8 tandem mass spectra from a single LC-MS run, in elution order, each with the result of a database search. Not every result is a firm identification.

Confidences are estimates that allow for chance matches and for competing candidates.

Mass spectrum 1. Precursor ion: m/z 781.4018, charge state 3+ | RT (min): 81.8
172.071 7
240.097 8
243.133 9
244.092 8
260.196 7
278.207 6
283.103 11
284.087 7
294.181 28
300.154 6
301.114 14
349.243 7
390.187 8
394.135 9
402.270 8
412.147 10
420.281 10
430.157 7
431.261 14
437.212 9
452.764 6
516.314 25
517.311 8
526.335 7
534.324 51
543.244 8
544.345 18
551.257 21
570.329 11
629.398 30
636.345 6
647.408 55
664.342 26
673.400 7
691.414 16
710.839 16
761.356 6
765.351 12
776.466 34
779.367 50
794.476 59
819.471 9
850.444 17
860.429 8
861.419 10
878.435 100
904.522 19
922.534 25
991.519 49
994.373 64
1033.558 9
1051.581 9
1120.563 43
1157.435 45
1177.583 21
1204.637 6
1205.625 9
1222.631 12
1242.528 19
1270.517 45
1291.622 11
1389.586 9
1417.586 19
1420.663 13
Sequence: unknown

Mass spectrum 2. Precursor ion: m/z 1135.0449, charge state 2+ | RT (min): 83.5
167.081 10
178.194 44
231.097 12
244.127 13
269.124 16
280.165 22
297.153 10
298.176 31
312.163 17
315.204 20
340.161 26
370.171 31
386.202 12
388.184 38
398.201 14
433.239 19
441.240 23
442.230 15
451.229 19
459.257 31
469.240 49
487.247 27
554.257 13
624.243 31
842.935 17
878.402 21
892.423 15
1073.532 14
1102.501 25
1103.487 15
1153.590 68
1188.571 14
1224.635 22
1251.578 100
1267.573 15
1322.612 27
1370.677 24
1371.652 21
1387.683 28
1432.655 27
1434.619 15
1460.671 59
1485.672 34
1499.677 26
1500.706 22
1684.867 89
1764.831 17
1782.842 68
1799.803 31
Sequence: AATSGVPSIYAPSTYAHLS(+79.97)PAK
Posterior probability: 0.85
Calculated mass: 2268.0828 Da | Bonds covered: 7 of 21
Peak identities:
167.081 10 unknown
178.194 44 unknown
231.097 12 unknown
244.127 13 b3
269.124 16 unknown
280.165 22 unknown
297.153 10 unknown
298.176 31 y3-NH3
312.163 17 unknown
315.204 20 y3
340.161 26 unknown
370.171 31 b5-H2O
386.202 12 unknown
388.184 38 b5
398.201 14 unknown
433.239 19 unknown
441.240 23 unknown
442.230 15 unknown
451.229 19 unknown
459.257 31 a6
469.240 49 b6-H2O
487.247 27 b6
554.257 13 unknown
624.243 31 unknown
842.935 17 y16-H3PO4++
878.402 21 unknown
892.423 15 unknown
1073.532 14 unknown
1102.501 25 unknown
1103.487 15 unknown
1153.590 68 y11-H3PO4
1188.571 14 unknown
1224.635 22 y12-H3PO4
1251.578 100 y11
1267.573 15 unknown
1322.612 27 y12
1370.677 24 unknown
1371.652 21 unknown
1387.683 28 y13-H3PO4
1432.655 27 unknown
1434.619 15 unknown
1460.671 59 unknown
1485.672 34 y13
1499.677 26 unknown
1500.706 22 unknown
1684.867 89 y16-H3PO4
1764.831 17 y16-H2O
1782.842 68 y16
1799.803 31 unknown

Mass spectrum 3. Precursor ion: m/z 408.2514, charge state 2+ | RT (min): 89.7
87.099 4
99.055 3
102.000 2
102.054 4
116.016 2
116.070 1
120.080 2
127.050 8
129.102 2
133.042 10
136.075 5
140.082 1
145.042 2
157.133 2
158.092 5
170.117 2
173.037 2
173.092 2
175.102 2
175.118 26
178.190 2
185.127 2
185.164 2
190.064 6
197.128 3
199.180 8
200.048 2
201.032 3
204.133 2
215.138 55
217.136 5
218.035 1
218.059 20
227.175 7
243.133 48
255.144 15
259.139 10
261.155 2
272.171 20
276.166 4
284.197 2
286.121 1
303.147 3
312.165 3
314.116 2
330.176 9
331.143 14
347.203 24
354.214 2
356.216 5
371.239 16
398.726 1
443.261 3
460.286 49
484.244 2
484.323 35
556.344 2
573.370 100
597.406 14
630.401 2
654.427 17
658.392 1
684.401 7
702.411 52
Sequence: IEILATR
Posterior probability: 0.99
Calculated mass: 814.4913 Da | Bonds covered: 6 of 6
Peak identities:
87.099 4 unknown
99.055 3 unknown
102.000 2 unknown
102.054 4 imm. E
116.016 2 unknown
116.070 1 unknown
120.080 2 unknown
127.050 8 unknown
129.102 2 unknown
133.042 10 unknown
136.075 5 unknown
140.082 1 unknown
145.042 2 unknown
157.133 2 LA-CO internal
158.092 5 y1-NH3
170.117 2 unknown
173.037 2 unknown
173.092 2 AT internal
175.102 2 unknown
175.118 26 y1
178.190 2 unknown
185.127 2 LA internal
185.164 2 unknown
190.064 6 unknown
197.128 3 unknown
199.180 8 IL-CO internal
200.048 2 unknown
201.032 3 unknown
204.133 2 unknown
215.138 55 a2
217.136 5 unknown
218.035 1 unknown
218.059 20 unknown
227.175 7 IL internal
243.133 48 b2
255.144 15 unknown
259.139 10 y2-NH3
261.155 2 unknown
272.171 20 unknown
276.166 4 y2
284.197 2 unknown
286.121 1 unknown
303.147 3 unknown
312.165 3 unknown
314.116 2 unknown
330.176 9 y3-NH3
331.143 14 unknown
347.203 24 y3
354.214 2 unknown
356.216 5 b3
371.239 16 unknown
398.726 1 unknown
443.261 3 y4-NH3
460.286 49 y4
484.244 2 unknown
484.323 35 unknown
556.344 2 y5-NH3
573.370 100 y5
597.406 14 unknown
630.401 2 unknown
654.427 17 unknown
658.392 1 unknown
684.401 7 y6-H2O
702.411 52 y6

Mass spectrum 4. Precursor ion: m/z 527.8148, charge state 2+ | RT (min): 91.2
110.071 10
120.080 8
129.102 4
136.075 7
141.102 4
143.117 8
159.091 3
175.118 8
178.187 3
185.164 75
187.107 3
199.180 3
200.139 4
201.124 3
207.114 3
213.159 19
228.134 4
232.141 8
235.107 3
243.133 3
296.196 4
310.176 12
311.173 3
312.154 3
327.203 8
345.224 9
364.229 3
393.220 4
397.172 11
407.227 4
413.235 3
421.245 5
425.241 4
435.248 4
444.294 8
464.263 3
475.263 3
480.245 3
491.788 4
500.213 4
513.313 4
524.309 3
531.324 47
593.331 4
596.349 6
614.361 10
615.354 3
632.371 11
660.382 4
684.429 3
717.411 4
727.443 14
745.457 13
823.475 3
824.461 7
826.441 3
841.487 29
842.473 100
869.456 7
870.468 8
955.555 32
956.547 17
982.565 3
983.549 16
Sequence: VIN(-17.03)ITSVLGR
Posterior probability: 0.75
Peak identities:
110.071 10 unknown
120.080 8 unknown
129.102 4 unknown
136.075 7 unknown
141.102 4 unknown
143.117 8 unknown
159.091 3 unknown
175.118 8 y1
178.187 3 unknown
185.164 75 a2
187.107 3 SV internal
199.180 3 unknown
200.139 4 unknown
201.124 3 unknown
207.114 3 unknown
213.159 19 b2
228.134 4 unknown
232.141 8 y2
235.107 3 unknown
243.133 3 unknown
296.196 4 unknown
310.176 12 b3
311.173 3 unknown
312.154 3 N(-17.03)IT internal
327.203 8 unknown
345.224 9 y3
364.229 3 y7-H2O++
393.220 4 unknown
397.172 11 unknown
407.227 4 unknown
413.235 3 unknown
421.245 5 unknown
425.241 4 IN(-17.03)IT internal
435.248 4 unknown
444.294 8 y4
464.263 3 unknown
475.263 3 unknown
480.245 3 unknown
491.788 4 unknown
500.213 4 unknown
513.313 4 y5-H2O
524.309 3 b5
531.324 47 y5
593.331 4 b6-H2O
596.349 6 unknown
614.361 10 y6-H2O
615.354 3 unknown
632.371 11 y6
660.382 4 unknown
684.429 3 unknown
717.411 4 unknown
727.443 14 y7-H2O
745.457 13 y7
823.475 3 unknown
824.461 7 y8-H2O
826.441 3 unknown
841.487 29 unknown
842.473 100 y8
869.456 7 unknown
870.468 8 unknown
955.555 32 y9
956.547 17 unknown
982.565 3 unknown
983.549 16 unknown

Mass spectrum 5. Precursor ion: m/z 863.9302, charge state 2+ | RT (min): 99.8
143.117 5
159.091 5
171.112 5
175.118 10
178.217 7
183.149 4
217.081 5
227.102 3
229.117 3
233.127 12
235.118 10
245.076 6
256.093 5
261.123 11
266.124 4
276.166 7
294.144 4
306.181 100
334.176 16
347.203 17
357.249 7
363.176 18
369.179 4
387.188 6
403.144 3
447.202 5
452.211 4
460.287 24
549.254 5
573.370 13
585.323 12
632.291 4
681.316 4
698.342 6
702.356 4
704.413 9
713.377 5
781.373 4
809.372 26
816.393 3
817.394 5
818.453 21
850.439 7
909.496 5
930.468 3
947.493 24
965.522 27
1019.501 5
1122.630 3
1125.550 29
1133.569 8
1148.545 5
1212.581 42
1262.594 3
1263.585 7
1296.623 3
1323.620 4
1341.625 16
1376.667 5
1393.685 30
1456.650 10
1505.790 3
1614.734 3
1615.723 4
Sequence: K(+42.01)YPYWPHQPIENL
Posterior probability: 0.85
Calculated mass: 1725.8515 Da | Bonds covered: 7 of 12
Peak identities:
143.117 5 a1
159.091 5 imm. W
171.112 5 unknown
175.118 10 unknown
178.217 7 unknown
183.149 4 unknown
217.081 5 unknown
227.102 3 unknown
229.117 3 y2-NH3
233.127 12 unknown
235.118 10 unknown
245.076 6 unknown
256.093 5 unknown
261.123 11 unknown
266.124 4 unknown
276.166 7 unknown
294.144 4 unknown
306.181 100 a2
334.176 16 b2
347.203 17 unknown
357.249 7 unknown
363.176 18 PHQ internal
369.179 4 unknown
387.188 6 unknown
403.144 3 unknown
447.202 5 PYW internal
452.211 4 unknown
460.287 24 unknown
549.254 5 WPHQ internal
573.370 13 unknown
585.323 12 y5
632.291 4 unknown
681.316 4 PYWPH internal
698.342 6 unknown
702.356 4 PHQPIE internal
704.413 9 unknown
713.377 5 y6
781.373 4 unknown
809.372 26 PYWPHQ internal
816.393 3 unknown
817.394 5 unknown
818.453 21 unknown
850.439 7 y7
909.496 5 unknown
930.468 3 y8-NH3
947.493 24 y8
965.522 27 unknown
1019.501 5 unknown
1122.630 3 unknown
1125.550 29 unknown
1133.569 8 y9
1148.545 5 unknown
1212.581 42 unknown
1262.594 3 unknown
1263.585 7 unknown
1296.623 3 y10
1323.620 4 unknown
1341.625 16 unknown
1376.667 5 y11-NH3
1393.685 30 y11
1456.650 10 unknown
1505.790 3 unknown
1614.734 3 unknown
1615.723 4 unknown

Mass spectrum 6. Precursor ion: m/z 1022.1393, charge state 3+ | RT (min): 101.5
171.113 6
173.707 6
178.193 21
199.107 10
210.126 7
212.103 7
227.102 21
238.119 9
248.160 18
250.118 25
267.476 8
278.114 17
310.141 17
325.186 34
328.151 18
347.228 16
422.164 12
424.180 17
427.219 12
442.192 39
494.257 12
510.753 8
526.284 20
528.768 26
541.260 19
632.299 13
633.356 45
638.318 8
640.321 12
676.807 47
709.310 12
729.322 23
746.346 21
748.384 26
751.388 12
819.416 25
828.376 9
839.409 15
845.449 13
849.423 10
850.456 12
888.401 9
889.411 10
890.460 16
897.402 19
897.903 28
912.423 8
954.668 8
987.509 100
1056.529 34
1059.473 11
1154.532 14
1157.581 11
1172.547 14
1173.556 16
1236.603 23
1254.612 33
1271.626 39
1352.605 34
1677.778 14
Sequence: NYGSPINPSEIVPETNPTS(+79.97)PAADGTQVTK
Posterior probability: 0.99
Calculated mass: 3063.4074 Da | Bonds covered: 15 of 28
Peak identities:
171.113 6 PT-CO internal
173.707 6 unknown
178.193 21 unknown
199.107 10 PT internal
210.126 7 unknown
212.103 7 NP internal
227.102 21 PE internal
238.119 9 unknown
248.160 18 y2
250.118 25 a2
267.476 8 unknown
278.114 17 b2
310.141 17 PET-H2O internal
325.186 34 PIN internal
328.151 18 PET internal
347.228 16 y3
422.164 12 b4
424.180 17 unknown
427.219 12 PSEI internal
442.192 39 PETN internal
494.257 12 y10++
510.753 8 unknown
526.284 20 PSEIV internal
528.768 26 y11-H3PO4++
541.260 19 unknown
632.299 13 b6
633.356 45 y6
638.318 8 PINPSE internal
640.321 12 unknown
676.807 47 y13++
709.310 12 unknown
729.322 23 b7-NH3
746.346 21 b7
748.384 26 y7
751.388 12 unknown
819.416 25 y8
828.376 9 unknown
839.409 15 unknown
845.449 13 unknown
849.423 10 unknown
850.456 12 unknown
888.401 9 y17-H2O++
889.411 10 unknown
890.460 16 y9
897.402 19 y17++
897.903 28 y17++ M+1
912.423 8 b9-H2O
954.668 8 unknown
987.509 100 y10
1056.529 34 y11-H3PO4
1059.473 11 b10
1154.532 14 unknown
1157.581 11 y12-H3PO4
1172.547 14 b11
1173.556 16 b11 M+1
1236.603 23 unknown
1254.612 33 b12-NH3
1271.626 39 b12
1352.605 34 y13
1677.778 14 unknown

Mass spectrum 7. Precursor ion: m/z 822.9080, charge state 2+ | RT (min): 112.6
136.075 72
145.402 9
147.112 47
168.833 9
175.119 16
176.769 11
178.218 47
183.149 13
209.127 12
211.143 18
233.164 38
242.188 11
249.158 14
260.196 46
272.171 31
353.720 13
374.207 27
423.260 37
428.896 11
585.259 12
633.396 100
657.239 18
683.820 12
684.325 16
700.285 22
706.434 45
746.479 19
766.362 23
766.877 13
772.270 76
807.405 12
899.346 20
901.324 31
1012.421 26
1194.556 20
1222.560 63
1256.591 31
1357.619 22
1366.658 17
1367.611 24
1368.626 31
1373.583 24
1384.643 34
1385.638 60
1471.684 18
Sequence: LFQEDDEIPLYLK with a sodium ion in place of a proton (+21.982 Da); the site is not settled
Posterior probability: 0.90
Peak identities:
136.075 72 imm. Y
145.402 9 unknown
147.112 47 y1
168.833 9 unknown
175.119 16 unknown
176.769 11 unknown
178.218 47 unknown
183.149 13 IP-CO internal
209.127 12 unknown
211.143 18 IP internal
233.164 38 a2
242.188 11 y2-H2O
249.158 14 unknown
260.196 46 y2
272.171 31 unknown
353.720 13 unknown
374.207 27 PLY internal
423.260 37 y3
428.896 11 unknown
585.259 12 unknown
633.396 100 y5
657.239 18 unknown
683.820 12 y11-H2O++
684.325 16 y11-NH3++
700.285 22 unknown
706.434 45 unknown
746.479 19 y6
766.362 23 y12++
766.877 13 unknown
772.270 76 unknown
807.405 12 unknown
899.346 20 b7
901.324 31 unknown
1012.421 26 b8
1194.556 20 a10
1222.560 63 b10
1256.591 31 y10
1357.619 22 a11
1366.658 17 y11-H2O
1367.611 24 b11-H2O
1368.626 31 b11-H2O M+1
1373.583 24 unknown
1384.643 34 y11
1385.638 60 b11
1471.684 18 unknown

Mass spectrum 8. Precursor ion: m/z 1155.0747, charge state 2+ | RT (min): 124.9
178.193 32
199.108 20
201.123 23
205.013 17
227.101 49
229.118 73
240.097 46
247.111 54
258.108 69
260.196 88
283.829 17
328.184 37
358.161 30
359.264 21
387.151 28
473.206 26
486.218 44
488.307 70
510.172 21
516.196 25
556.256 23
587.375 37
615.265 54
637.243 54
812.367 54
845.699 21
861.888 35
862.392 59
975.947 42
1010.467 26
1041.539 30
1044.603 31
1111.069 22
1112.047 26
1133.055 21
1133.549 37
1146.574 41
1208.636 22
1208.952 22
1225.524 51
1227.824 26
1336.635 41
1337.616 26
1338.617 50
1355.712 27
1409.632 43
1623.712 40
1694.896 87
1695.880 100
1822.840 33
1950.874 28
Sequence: VEEQEPELTSTPNFVVEVIK, carrying a sodium ion in place of a proton (+21.982 Da) at an undetermined site
Posterior probability: 0.90
Peak identities:
178.193 32 unknown
199.108 20 unknown
201.123 23 a2
205.013 17 unknown
227.101 49 unknown
229.118 73 b2
240.097 46 unknown
247.111 54 unknown
258.108 69 unknown
260.196 88 y2
283.829 17 unknown
328.184 37 VVE internal
358.161 30 b3
359.264 21 y3
387.151 28 EEQ internal
473.206 26 unknown
486.218 44 b4
488.307 70 y4
510.172 21 unknown
516.196 25 EEQE internal
556.256 23 unknown
587.375 37 y5
615.265 54 b5
637.243 54 unknown
812.367 54 unknown
845.699 21 unknown
861.888 35 unknown
862.392 59 unknown
975.947 42 unknown
1010.467 26 unknown
1041.539 30 unknown
1044.603 31 y9
1111.069 22 unknown
1112.047 26 unknown
1133.055 21 unknown
1133.549 37 unknown
1146.574 41 prec-NH3++
1208.636 22 unknown
1208.952 22 unknown
1225.524 51 unknown
1227.824 26 unknown
1336.635 41 unknown
1337.616 26 unknown
1338.617 50 unknown
1355.712 27 unknown
1409.632 43 unknown
1623.712 40 b14
1694.896 87 y15
1695.880 100 unknown
1822.840 33 unknown
1950.874 28 b17

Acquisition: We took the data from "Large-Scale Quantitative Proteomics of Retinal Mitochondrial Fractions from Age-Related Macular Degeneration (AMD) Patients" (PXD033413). The material is from Homo sapiens. Experimental condition: material: retinal pigment epithelium, organelle-enriched fraction; clinical group: early AMD (Minnesota Grading System stage 2). The enzyme used for digestion was trypsin. Analysis was carried out on Orbitrap Fusion Lumos.